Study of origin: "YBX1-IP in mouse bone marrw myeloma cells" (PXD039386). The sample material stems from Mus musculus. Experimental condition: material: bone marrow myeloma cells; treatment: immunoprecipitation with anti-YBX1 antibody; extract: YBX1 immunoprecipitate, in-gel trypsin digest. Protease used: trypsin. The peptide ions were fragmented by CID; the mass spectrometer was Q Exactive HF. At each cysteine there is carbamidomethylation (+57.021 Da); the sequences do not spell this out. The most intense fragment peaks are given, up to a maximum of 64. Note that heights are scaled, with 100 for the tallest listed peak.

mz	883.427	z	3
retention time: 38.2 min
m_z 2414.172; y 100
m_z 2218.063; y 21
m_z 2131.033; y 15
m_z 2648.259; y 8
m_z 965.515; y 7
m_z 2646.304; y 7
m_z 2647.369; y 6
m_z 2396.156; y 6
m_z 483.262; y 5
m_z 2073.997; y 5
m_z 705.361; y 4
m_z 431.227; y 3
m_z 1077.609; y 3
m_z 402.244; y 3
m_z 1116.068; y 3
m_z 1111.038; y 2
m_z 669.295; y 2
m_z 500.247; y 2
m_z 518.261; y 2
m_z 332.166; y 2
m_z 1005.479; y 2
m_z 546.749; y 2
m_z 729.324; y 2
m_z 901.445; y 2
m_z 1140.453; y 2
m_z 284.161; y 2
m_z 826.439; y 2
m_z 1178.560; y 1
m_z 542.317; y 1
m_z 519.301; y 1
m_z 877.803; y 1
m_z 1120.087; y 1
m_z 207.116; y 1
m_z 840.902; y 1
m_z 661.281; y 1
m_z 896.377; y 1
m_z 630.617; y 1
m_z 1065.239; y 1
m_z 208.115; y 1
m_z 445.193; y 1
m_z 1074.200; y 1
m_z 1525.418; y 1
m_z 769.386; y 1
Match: AYPVSGCLDYLSEDLPDTIHIGGR
Confidence in the match: 0.90
Other contenders: -
Mods: only the fixed ones
Calculated mass: 2647.2588 Da
Share of listed intensity explained: 79%
Bond coverage: 8 of 23
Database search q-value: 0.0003
Source protein: Death-inducer obliterator 1 (Dido1, Q8C9B9)
Observed mass: 2647.259 Da
Peak annotations: 402.244 y4 | 965.515 y9 | 483.262 y9^2+ | 705.361 y13^2+ | 2073.997 y18 | 2131.033 y19 | 2218.063 y20 | 2414.172 y22 | 332.166 b3 | 431.227 b4 | 518.261 b5 | 2396.156 y22-H2O | 500.247 b5-H2O | 207.116 a2 | 2648.259 p | 284.161 int. PVS | 445.193 int. LSED